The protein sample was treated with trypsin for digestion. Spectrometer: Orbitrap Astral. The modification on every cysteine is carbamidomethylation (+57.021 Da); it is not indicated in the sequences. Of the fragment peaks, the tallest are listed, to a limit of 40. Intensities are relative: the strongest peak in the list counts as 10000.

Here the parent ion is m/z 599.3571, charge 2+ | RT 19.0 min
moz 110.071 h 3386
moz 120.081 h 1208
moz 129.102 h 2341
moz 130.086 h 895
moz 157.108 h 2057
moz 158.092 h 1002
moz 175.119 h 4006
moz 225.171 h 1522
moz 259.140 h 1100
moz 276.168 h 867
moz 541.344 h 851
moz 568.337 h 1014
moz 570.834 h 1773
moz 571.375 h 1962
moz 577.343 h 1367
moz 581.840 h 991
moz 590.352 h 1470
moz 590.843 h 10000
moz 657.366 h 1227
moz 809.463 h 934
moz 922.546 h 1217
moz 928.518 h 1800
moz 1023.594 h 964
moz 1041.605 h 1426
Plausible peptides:
* RISALGPGGLTR 99%
Mods: none | Elemental formula: C51H92N18O15 | Error: +0.6 ppm | Share of listed intensity explained: 64% | Order taken from the database: S3-L5, G6-G9
Assignments:
ion	m/z
precursor-17(2+)	590.843
y1	175.119
y1-18	157.108
y10	928.518
precursor-18(2+)	590.352
y11	1041.605
y7	657.366
b10	922.546
y2-17	259.140
y1-17	158.092
b11	1023.594
b9	809.463
y2	276.168
b5	541.344